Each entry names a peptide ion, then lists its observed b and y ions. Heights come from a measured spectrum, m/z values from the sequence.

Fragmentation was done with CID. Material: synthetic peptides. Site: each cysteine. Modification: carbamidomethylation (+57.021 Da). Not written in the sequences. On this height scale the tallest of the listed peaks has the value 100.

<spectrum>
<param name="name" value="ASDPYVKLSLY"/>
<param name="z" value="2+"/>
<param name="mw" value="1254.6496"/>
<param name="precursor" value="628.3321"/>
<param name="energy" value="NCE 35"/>
<mz>182.081 274.103 295.165 312.192 371.156 381.195 382.197 437.737 443.258 481.253 491.784 495.281 534.219 537.795 549.297 592.814 623.376 633.288 722.445 761.383 874.467 885.508 961.499 982.561 1074.583 1097.588 1184.620</mz>
<h>6 8 10 1 2 1 3 1 4 2 100 6 6 23 57 4 2 10 13 3 9 8 17 51 32 7 1</h>
<ion>"y1+" "b3+" "y2+" "y5++" "b4+" "b7++" "y3+" "b8++" "y7++" "b9++" "y8++" "y4+" "b5+" "b10++" "y9++" "y10++" "y5+" "b6+" "y6+" "b7+" "b8+" "y7+" "b9+" "y8+" "b10+" "y9+" "y10+"</ion>
</spectrum>

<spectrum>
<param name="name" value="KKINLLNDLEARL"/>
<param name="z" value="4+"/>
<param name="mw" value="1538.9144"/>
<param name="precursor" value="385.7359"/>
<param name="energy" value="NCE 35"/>
<mz>124.099 129.102 132.102 162.113 180.124 244.645 257.197 275.517 288.203 299.208 301.187 313.859 351.554 355.750 359.240 370.281 394.568 412.771 418.247 484.324 488.283 526.827 591.348 597.408 601.367 626.867 642.370 710.492 716.394 824.535 939.562</mz>
<h>1 1 1 1 1 5 1 1 1 1 2 4 34 1 30 1 18 2 1 1 100 27 1 1 1 1 1 1 1 1 1</h>
<ion>"b3+++" "b2++" "y1+" "b4+++" "y3++" "y4++" "b2+" "b7+++" "y2+" "b5++" "y5++" "b8+++" "b9+++" "b6++" "y3+" "b3+" "b10+++" "b7++" "b11+++" "b4+" "y4+" "b9++" "b10++" "b5+" "y5+" "b11++" "y11++" "b6+" "y6+" "b7+" "b8+"</ion>
</spectrum>

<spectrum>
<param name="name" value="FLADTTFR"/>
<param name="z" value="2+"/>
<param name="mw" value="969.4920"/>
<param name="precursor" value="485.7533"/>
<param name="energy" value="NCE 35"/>
<mz>175.119 261.160 320.158 322.187 332.197 355.677 412.219 423.235 447.224 524.283 548.271 639.310 649.319 710.347 796.388 823.431</mz>
<h>1 34 1 2 6 1 1 3 5 7 2 17 1 100 1 3</h>
<ion>"y1+" "b2+" "y5++" "y2+" "b3+" "y6++" "y7++" "y3+" "b4+" "y4+" "b5+" "y5+" "b6+" "y6+" "b7+" "y7+"</ion>
</spectrum>

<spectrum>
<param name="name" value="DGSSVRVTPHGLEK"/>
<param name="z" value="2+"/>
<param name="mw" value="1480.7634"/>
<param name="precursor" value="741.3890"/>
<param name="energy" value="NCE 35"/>
<mz>260.088 276.155 347.120 351.182 389.239 391.214 446.188 446.261 450.233 518.762 518.799 547.273 568.333 583.320 602.289 603.815 655.365 668.336 680.373 683.875 701.358 781.420 802.405 880.489 899.458 1036.517 1036.590 1093.538 1135.658 1206.623 1222.690 1309.722 1335.665</mz>
<h>1 2 1 1 2 1 8 8 1 7 7 21 3 3 5 11 2 42 15 100 4 3 19 2 1 15 15 5 1 8 1 1 2</h>
<ion>"b3+" "y2+" "b4+" "b7++" "y3+" "y7++" "b5+" "y4+" "b9++" "b10++" "y9++" "b11++" "y10++" "y5+" "b6+" "b12++" "y12++" "b13++" "y6+" "y13++" "b7+" "y7+" "b8+" "y8+" "b9+" "b10+" "y9+" "b11+" "y10+" "b12+" "y11+" "y12+" "b13+"</ion>
</spectrum>

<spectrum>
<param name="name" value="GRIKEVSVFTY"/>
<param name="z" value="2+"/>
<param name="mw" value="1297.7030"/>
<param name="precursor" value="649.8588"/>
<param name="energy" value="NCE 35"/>
<mz>182.081 214.130 283.129 292.679 327.214 342.214 385.730 430.197 435.264 455.309 486.755 508.798 529.266 543.297 559.322 584.352 616.298 621.348 683.420 715.366 770.452 844.409 869.520 972.504 1016.589 1085.588 1117.636</mz>
<h>1 3 35 3 3 4 2 19 15 18 11 26 3 1 52 23 4 2 51 3 15 2 100 1 64 3 3</h>
<ion>"y1+" "b2+" "y2+" "b5++" "b3+" "b6++" "b7++" "y3+" "b8++" "b4+" "y8++" "b9++" "y4+" "y9++" "b10++" "b5+" "y5+" "y10++" "b6+" "y6+" "b7+" "y7+" "b8+" "y8+" "b9+" "y9+" "b10+"</ion>
</spectrum>